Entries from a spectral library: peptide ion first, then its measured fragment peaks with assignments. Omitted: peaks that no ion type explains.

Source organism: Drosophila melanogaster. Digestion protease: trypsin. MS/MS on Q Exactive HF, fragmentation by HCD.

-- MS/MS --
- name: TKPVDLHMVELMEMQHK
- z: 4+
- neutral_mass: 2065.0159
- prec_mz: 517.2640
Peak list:
1144.56 | 3 = y9
1045.48 | 4 = y8
916.44 | 3 = y7
803.35 | 8 = y6
791.44 | 9 = b7
693.34 | 6 = internal PVDLHM
672.31 | 13 = y5
654.30 | 4 = y5-H2O
562.30 | 12 = internal PVDLH
497.22 | 16 = internal DLHM
395.20 | 3 = y3-NH3
366.18 | 6 = internal DLH
312.16 | 11 = internal PVD
284.17 | 12 = y2
266.16 | 7 = y2-H2O
230.15 | 10 = b2
212.14 | 6 = b2-H2O
147.11 | 10 = y1
130.09 | 6 = y1-NH3
129.10 | 100 = y1-H2O
110.07 | 31 = Imm-H
104.05 | 22 = Imm-M
102.06 | 7 = Imm-E
101.07 | 5 = Imm-Q
Estimated probability: 0.99